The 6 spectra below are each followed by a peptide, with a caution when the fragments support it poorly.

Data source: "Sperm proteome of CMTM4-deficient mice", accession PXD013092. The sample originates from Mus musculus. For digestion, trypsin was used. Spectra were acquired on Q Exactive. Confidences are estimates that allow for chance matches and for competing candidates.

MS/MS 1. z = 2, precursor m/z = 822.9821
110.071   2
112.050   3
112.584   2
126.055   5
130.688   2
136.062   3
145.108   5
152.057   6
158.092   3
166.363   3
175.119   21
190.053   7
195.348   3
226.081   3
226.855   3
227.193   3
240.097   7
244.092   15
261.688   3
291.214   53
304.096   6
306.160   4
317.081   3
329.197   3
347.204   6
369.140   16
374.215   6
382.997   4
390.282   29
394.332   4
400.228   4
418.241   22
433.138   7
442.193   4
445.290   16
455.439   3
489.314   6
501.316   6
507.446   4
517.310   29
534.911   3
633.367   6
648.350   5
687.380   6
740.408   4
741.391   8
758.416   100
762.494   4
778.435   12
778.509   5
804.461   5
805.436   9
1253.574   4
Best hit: unidentified

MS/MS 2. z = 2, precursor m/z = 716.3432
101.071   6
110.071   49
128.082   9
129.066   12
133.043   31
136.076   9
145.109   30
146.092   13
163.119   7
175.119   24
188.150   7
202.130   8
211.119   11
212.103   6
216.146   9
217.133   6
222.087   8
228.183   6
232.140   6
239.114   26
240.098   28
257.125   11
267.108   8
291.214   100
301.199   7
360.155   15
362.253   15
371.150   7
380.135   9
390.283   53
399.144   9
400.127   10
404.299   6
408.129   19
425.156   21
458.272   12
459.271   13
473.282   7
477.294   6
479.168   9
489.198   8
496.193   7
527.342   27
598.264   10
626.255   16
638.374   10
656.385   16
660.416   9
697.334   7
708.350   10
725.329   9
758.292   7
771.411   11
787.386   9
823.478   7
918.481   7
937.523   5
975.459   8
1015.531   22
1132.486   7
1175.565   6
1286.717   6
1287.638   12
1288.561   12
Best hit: no peptide assigned

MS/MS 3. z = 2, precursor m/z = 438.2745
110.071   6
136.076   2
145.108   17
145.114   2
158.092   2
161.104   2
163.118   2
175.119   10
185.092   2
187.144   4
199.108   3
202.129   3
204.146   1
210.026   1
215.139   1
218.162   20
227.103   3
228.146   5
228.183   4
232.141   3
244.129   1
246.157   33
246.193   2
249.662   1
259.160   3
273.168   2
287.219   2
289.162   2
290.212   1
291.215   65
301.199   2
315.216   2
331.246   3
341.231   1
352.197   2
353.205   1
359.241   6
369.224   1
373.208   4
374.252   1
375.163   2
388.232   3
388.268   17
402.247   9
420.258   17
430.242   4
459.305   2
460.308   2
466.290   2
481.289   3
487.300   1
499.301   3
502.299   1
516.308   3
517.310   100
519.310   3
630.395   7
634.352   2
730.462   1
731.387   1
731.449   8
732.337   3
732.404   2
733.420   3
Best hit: unidentified

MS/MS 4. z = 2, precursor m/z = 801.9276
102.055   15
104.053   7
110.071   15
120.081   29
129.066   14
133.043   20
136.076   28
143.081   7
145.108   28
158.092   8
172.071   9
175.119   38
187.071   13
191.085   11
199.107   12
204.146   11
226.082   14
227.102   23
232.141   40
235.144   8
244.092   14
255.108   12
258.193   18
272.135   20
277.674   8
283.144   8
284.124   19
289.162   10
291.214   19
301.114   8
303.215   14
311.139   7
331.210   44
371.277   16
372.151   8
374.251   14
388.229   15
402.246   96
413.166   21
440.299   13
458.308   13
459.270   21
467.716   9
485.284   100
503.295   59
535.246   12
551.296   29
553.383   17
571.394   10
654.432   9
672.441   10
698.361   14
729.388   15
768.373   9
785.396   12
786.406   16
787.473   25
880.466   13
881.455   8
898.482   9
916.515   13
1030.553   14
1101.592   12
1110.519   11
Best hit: no reliable match

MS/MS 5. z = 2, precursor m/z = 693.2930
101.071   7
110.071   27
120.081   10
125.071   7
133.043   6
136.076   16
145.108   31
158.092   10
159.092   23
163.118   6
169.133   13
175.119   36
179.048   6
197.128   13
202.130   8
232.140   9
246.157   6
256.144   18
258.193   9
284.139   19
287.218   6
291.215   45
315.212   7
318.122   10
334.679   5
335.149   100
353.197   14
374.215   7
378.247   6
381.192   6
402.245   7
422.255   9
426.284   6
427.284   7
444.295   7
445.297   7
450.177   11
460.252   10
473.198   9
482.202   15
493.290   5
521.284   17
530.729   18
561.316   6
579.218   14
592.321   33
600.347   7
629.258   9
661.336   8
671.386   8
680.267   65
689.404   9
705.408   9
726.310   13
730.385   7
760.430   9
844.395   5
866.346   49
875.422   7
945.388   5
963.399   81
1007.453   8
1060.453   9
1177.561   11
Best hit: no confident match

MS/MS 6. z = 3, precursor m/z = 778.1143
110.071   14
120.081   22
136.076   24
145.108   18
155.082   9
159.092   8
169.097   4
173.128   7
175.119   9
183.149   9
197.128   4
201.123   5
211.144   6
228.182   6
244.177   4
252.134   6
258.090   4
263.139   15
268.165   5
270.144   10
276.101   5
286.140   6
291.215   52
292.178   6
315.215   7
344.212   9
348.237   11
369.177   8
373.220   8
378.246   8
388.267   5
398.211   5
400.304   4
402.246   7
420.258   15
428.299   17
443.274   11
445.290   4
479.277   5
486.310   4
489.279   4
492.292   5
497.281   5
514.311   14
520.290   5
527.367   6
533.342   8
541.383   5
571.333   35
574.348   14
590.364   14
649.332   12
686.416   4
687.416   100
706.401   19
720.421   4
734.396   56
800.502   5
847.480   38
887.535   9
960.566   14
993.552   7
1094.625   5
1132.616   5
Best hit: no confident match